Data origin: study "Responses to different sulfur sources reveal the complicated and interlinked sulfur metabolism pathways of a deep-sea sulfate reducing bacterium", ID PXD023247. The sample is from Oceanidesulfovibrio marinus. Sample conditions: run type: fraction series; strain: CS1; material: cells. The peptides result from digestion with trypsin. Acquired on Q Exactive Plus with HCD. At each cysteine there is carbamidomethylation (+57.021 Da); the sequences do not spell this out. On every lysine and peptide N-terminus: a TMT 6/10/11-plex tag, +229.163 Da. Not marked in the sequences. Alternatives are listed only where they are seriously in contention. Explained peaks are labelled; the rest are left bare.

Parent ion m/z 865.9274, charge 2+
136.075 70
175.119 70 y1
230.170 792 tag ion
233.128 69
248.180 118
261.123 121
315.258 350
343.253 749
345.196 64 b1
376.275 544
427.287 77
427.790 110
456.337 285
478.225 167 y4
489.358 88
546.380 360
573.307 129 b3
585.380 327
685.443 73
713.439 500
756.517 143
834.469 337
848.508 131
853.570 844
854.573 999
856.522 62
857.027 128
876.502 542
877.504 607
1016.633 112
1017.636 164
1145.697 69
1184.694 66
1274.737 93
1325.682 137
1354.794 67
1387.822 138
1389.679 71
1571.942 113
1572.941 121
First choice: DLDLAFFSN[Deamidated]ESSR
Confidence: 0.40
Measured neutral mass: 1729.840 Da